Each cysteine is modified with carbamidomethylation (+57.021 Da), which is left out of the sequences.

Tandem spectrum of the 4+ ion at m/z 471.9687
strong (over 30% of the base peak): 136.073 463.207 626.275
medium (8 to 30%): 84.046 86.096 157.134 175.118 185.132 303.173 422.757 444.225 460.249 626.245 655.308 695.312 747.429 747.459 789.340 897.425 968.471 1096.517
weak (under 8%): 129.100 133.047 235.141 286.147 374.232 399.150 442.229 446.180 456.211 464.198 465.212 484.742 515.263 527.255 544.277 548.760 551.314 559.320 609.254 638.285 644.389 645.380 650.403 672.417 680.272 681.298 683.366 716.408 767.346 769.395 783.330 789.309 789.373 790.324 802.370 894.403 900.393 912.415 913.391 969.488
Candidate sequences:
1. ALEQKPDDAQYYCQR: 99%
Calculated monoisotopic mass: 1883.8472 Da | Share of listed intensity explained: 59% | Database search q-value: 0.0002 | Protein: Protein SGT1 homolog (SUGT1, Q9Y2Z0) | Position in protein: 37-51 | Protein's organism: Homo sapiens | Measured neutral mass: 1883.846 Da | Order taken from the database: A1-L2, E3-Q4, K5-D8
Identified fragments:
y1: 175.118
y2: 303.173
y3: 463.207
y4: 626.275
y5: 789.340
b2: 185.132
b4: 442.229
b8: 897.425
b9: 968.471
b9++: 484.742
b10: 1096.517
b10++: 548.760
y2-NH3: 286.147
y3-NH3: 446.180
y4-NH3: 609.254
b13-NH3++: 783.330
a2: 157.134
int(PDDA): 399.150
int(KPDD): 456.211
imm(L/I): 86.096
imm(Y): 136.073

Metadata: Species of origin: Homo sapiens. Recorded for this sample: strain: 414C2 induced pluripotent stem cell line; material: cells. Peptides were produced with trypsin as the protease. MS/MS acquired on TripleTOF 5600.